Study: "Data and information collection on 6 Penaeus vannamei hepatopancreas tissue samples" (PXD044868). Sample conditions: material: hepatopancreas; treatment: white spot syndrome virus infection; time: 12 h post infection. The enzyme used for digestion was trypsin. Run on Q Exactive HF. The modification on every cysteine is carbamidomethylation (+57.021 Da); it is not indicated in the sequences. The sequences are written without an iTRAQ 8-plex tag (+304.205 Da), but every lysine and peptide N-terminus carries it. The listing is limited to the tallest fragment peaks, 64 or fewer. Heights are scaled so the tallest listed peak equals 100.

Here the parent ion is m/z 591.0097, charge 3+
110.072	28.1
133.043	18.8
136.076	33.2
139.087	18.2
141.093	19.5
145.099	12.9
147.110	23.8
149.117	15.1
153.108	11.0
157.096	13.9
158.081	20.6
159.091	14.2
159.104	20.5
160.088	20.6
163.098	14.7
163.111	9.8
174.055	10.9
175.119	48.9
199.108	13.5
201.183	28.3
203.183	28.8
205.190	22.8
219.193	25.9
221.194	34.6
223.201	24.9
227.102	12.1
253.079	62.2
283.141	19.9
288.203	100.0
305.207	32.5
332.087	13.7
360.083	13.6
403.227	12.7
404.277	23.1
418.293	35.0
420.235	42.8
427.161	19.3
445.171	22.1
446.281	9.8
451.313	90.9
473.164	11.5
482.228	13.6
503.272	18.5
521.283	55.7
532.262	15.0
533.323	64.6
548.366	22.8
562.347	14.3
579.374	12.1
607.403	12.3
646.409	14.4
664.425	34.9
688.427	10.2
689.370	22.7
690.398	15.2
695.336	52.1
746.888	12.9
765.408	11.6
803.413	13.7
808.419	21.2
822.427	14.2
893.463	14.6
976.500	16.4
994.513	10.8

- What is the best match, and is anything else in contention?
  LTMDGATLGGVK (prob. 0.99)

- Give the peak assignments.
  {"451.313": "y1", "607.403": "y3", "664.425": "y4", "418.293": "b1", "765.408": "b4", "822.427": "b5", "893.463": "b6", "994.513": "b7", "976.500": "b7-H2O"}